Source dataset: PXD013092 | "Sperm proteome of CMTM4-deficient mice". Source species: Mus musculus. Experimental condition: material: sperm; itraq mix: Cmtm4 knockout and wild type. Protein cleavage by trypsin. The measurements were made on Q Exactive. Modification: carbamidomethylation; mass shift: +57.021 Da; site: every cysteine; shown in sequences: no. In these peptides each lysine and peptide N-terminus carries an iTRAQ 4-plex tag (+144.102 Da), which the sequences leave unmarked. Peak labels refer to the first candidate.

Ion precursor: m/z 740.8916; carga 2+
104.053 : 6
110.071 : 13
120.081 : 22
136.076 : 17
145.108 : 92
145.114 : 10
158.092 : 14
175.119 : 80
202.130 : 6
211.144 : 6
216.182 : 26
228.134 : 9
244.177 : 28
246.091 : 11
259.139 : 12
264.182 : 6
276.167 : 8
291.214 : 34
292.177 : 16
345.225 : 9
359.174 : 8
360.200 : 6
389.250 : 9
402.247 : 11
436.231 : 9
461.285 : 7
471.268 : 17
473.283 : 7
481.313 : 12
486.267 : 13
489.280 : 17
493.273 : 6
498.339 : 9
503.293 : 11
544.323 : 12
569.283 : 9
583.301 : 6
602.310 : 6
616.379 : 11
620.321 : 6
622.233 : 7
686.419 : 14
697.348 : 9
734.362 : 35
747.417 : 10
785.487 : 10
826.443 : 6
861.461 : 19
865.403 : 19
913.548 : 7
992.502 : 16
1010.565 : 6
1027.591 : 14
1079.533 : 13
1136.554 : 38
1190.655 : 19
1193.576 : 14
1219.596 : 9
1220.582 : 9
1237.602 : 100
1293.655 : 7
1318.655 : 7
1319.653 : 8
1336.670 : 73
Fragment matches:
y1 +R 175.119
y2 +T 276.167
y3 +L 389.250
y4 +N 503.293
y5 +L 616.379
y6 +M 747.417
y7 +N 861.461
y8 +M 992.502
y9 +S 1079.533
y10 +G 1136.554
y11 +T 1237.602
b1 +V 244.177
b2 +T 345.225
b3 +G 402.247
b4 +S 489.280
b5 +M 620.321
b6 +N 734.362
b7 +M 865.403
y1-NH3 158.092
y2-NH3 259.139
y4-NH3 486.267
y11-H2O 1219.596
y11-NH3 1220.582
b4-H2O 471.268
b5-H2O 602.310
a1 216.182
a4 461.285
LN internal 228.134
MN internal 246.091
NML internal 359.174
imm. M 104.053
cleaved tag 145.108
Best candidate: VTGSMNMLNLTR (confident, 99%)
Modified residues: only the fixed ones; Formula: C58[13C]3H109N18[15N]O19S2; Matched intensity: 62%; Bond coverage: 11 of 11; Source protein: Small ribosomal subunit protein uS5m (Mrps5, Q99N87); Location: 338-349; Organism: Mus musculus; Precursor neutral mass: 1479.769 Da; Order taken from the database: none